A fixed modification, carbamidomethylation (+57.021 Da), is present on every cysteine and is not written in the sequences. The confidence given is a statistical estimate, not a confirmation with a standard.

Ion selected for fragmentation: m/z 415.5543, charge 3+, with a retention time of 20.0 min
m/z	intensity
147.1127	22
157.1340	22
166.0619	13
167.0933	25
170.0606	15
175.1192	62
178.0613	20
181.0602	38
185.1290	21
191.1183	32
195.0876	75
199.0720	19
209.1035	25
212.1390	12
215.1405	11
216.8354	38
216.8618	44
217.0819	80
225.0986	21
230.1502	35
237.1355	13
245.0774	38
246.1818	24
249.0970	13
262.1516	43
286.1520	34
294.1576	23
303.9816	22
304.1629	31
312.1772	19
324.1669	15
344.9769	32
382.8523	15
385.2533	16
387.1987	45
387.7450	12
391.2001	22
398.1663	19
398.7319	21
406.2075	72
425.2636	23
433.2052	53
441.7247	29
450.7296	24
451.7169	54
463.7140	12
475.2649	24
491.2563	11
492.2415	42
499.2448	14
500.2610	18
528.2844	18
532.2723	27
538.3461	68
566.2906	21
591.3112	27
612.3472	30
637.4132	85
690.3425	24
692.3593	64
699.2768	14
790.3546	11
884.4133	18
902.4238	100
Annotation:
y1: 175.1192
b2: 215.1405
y2-H2O: 286.1520
y2: 304.1629
y3: 433.2052
y8++: 451.7169
y4: 532.2723
y10++: 566.2906
y6: 690.3425
y8-H2O: 884.4133
y8: 902.4238
First choice: ITKPDGTVEER
Match confidence: 99%
Mods: none
Molecular formula: C52H89N15O20
Precursor mass error: +0.2 ppm
Intensity explained: 22%
Cleavages seen: 8 of 10
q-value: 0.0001
From protein: HCLS1-associated protein X-1 (HAX1, Q2KIE2)
Organism: Bos taurus
Neutral mass: 1243.641 Da
Probable co-eluting peptide: GHVLLHR [z=2] - b2 195.0876, b3 294.1576, y2 312.1772, y3 425.2636, y4 538.3461, y5 637.4132

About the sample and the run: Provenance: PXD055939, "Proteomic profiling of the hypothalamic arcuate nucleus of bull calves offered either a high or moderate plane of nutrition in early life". organism=Bos taurus. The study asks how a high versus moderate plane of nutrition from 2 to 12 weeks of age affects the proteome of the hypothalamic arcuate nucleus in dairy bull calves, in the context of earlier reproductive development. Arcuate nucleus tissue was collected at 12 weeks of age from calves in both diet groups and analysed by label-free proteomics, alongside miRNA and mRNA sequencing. Tissue homogenised with beads, protein extracted and digested with the PreOmics iST kit; peptides in 3% acetonitrile/0.1% formic acid analysed by label-free nanoLC-MS/MS on an M-Class UPLC coupled to a Q Exactive HF-X; MaxQuant/Andromeda search. Experimental condition: material: hypothalamic arcuate nucleus. The peptides result from digestion with trypsin. Spectra were acquired by HCD fragmentation.